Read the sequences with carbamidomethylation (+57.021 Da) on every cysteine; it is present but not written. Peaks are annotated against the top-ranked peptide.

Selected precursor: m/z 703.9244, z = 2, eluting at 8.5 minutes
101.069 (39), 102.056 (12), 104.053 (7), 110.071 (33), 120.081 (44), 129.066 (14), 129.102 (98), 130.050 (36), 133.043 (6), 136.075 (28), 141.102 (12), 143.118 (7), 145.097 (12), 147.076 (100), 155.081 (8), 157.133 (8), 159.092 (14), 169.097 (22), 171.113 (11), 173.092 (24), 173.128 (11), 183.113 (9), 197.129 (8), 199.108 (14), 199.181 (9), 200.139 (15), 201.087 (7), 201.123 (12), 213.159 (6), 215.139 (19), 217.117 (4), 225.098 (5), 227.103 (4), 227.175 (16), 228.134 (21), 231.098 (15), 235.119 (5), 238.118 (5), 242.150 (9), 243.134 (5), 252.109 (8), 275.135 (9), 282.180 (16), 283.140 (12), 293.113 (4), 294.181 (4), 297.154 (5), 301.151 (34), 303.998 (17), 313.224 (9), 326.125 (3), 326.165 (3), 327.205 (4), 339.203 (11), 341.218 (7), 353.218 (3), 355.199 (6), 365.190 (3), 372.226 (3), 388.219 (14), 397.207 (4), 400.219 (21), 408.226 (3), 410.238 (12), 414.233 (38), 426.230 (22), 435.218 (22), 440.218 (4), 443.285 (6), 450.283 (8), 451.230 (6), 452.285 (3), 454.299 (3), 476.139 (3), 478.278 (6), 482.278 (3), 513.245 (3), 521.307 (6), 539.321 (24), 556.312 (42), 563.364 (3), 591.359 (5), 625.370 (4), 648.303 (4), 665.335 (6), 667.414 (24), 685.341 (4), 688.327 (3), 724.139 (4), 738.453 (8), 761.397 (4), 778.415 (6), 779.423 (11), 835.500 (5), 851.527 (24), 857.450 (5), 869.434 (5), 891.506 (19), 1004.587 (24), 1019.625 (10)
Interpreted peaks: 147.076 -> y1; 275.135 -> y3; 388.219 -> y4; 556.312 -> y6; 313.224 -> b3; 667.414 -> b7; 738.453 -> b8; 851.527 -> b9; 1019.625 -> b11; 129.066 -> y1-H2O; 130.050 -> y1-NH3; 201.087 -> y2-NH3; 157.133 -> a2; 242.150 -> int. AIG; 282.180 -> int. AIP; 339.203 -> int. PAIG; 353.218 -> int. AIPA; 355.199 -> int. PGTV; 410.238 -> int. PAIGA; 539.321 -> int. PGTVAI
Putative IDs:
* AIKPGTVAIPAIGAQ (high, 95%)
Elemental formula: C64H111N17O18; Mass error: +3.5 ppm; Explained intensity: 29%; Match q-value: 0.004; From protein: RNA-binding protein 47 (Rbm47, Q91WT8); Position in protein: 440-454; Taxon: Mus musculus; Neutral mass: 1405.834 Da; Order taken from the database: A1-K3, P4-V7, P10-A11, G13-A14

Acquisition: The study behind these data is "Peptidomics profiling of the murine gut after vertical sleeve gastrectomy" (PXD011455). Sampled organism(s): Mus musculus. The sample: extract: 80% acetonitrile supernatant, HLB solid phase extraction, reduced and alkylated peptides. These peptides were analyzed without prior protease digestion. Instrument for these spectra: Q Exactive.